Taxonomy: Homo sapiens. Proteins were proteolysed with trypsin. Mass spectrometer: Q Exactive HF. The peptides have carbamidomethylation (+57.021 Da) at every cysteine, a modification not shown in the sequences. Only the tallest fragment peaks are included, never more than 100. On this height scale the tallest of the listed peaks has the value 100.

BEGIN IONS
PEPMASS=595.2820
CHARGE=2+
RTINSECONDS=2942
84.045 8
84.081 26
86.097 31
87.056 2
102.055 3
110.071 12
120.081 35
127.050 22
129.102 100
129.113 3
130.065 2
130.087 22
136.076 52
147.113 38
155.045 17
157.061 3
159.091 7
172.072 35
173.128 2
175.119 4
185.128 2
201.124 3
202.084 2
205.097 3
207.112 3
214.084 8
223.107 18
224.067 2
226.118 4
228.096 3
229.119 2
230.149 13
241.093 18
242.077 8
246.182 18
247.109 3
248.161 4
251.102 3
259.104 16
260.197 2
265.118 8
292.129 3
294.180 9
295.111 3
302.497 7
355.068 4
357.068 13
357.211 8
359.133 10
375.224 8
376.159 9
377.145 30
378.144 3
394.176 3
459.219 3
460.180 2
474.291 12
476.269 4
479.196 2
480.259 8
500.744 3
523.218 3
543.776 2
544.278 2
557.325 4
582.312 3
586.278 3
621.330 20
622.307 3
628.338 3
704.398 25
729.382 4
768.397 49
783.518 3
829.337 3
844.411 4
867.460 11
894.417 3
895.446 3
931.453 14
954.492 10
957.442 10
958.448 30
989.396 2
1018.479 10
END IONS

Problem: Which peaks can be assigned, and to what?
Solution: 147.113 is y1 | 246.182 is y2 | 375.224 is y3 | 474.291 is y4 | 621.330 is y5 | 768.397 is y6 | 931.453 is y7 | 172.072 is b2 | 259.104 is b3 | 129.102 is y1-H2O | 130.087 is y1-NH3 | 357.211 is y3-H2O | 704.398 is y6-CH4SO | 867.460 is y7-CH4SO | 954.492 is y8-CH4SO | 500.744 is y8-H2O++ | 155.045 is b2-NH3 | 241.093 is b3-H2O | 242.077 is b3-NH3 | 586.278 is precursor-H2O++ | 201.124 is internal VE-CO | 202.084 is internal NS | 223.107 is internal SY-CO | 229.119 is internal VE | 247.109 is internal M[Oxidation]V | 251.102 is internal SY | 295.111 is internal FM[Oxidation] | 523.218 is internal FM[Oxidation]VE | 84.045 is imm. E-H2O | 84.081 is imm. K-NH3 | 87.056 is imm. N | 102.055 is imm. E | 120.081 is imm. F | 136.076 is imm. Y

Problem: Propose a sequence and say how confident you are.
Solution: GNSYFM[Oxidation]VEVK
How sure: 99%

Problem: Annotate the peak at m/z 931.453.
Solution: At m/z 931.453 the ion is y7, which denotes the last 7 residues (YFMVEVK), charge 1+.

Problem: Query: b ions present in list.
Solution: b2 and b3.

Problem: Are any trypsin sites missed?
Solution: None were missed.

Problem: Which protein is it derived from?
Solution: Beta-Ala-His dipeptidase (CNDP1, Q96KN2), residues 245 to 254.